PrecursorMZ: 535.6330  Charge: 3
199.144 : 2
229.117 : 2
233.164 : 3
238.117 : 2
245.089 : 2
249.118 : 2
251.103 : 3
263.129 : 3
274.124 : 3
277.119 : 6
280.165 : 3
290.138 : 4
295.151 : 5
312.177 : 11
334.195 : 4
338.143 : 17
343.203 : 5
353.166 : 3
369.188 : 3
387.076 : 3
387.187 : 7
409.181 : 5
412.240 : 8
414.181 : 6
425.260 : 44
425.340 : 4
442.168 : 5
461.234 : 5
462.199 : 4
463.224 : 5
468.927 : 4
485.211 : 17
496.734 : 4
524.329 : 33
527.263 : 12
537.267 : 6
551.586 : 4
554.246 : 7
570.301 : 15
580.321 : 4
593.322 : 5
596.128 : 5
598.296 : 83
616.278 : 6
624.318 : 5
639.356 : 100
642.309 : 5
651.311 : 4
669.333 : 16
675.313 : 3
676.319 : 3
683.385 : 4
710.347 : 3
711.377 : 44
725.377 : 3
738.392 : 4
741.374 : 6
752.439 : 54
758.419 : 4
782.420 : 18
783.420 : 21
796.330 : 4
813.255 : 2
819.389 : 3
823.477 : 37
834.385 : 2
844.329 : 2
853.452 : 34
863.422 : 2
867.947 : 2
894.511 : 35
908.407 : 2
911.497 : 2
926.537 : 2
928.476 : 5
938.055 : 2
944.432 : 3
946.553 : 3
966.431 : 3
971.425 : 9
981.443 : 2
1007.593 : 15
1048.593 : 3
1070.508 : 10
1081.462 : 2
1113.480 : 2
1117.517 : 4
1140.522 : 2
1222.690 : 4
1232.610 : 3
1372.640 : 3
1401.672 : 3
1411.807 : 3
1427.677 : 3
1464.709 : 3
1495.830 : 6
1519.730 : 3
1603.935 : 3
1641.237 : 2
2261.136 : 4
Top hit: AHEFLIAALDVLHR (firm)
Mods: none | Molecular formula: C74H117N21O19 | Calculated mass: 1603.8835 Da | Precursor mass error: -3.9 ppm | Bond coverage: 10 of 13 | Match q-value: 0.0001 | Measured neutral mass: 1603.877 Da | Stretches of unproven order: A1-E3, H13-R14
Peaks accounted for: int LD (229.117), int EF (277.119), y2-NH3+ (295.151), y2+ (312.177), b3+ (338.143), y7++ (412.240), y3+ (425.260), b4+ (485.211), y4+ (524.329), a5+ (570.301), b5+ (598.296), y5+ (639.356), a6+ (683.385), b6+ (711.377), y6+ (752.439), y13-H2O++ (758.419), b7+ (782.420), y7+ (823.477), b8+ (853.452), y8+ (894.511), y9+ (1007.593)

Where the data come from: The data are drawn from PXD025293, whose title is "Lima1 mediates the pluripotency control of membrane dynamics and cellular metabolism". The sample analysed here came from Mus musculus. Sample details: treatment: proximity-dependent biotinylation of Lima1 interactors; extract: anti-biotin antibody enrichment of biotinylated peptides. Proteolytic enzyme: trypsin. MS instrument: timsTOF Pro. Fragment peaks have been charge-reduced to 1+ wherever their charge could be determined.